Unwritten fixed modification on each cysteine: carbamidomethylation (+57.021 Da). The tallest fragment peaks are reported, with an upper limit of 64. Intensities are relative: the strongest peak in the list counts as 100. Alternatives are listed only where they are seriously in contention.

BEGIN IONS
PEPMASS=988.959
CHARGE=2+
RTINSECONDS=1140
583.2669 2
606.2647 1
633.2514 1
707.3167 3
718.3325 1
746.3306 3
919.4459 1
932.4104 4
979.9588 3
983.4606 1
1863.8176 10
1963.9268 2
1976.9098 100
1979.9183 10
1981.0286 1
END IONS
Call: IPEDGAYTFYLTTDENK (90%)
Mods: none; Formula: C89H129N19O32; Bond coverage: 6 of 16; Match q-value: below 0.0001; Protein match: Sulfatase (Amuc_0451, B2UNH7); Residues: 617-633; Species: Akkermansia muciniphila; Neutral mass: 1975.903 Da; Stretches of unproven order: P2-A6, T8-F9, Y10-L11, T13-K17
What each peak is: 583.2669 = b6, 606.2647 = y5, 707.3167 = y6, 718.3325 = a7, 746.3306 = b7, 932.4104 = y16++, 983.4606 = y8, 1863.8176 = y16, 1976.9098 = precursor

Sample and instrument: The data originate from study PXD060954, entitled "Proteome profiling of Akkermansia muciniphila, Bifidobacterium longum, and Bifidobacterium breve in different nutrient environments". This one is from Akkermansia muciniphila ATCC BAA-835. Conditions of this sample: strain: ATCC BAA-835; treatment: monoculture; medium: BHI base medium; material: cell pellet; time: 24 h. Protease for the digest: trypsin. Spectrometer: timsTOF Pro.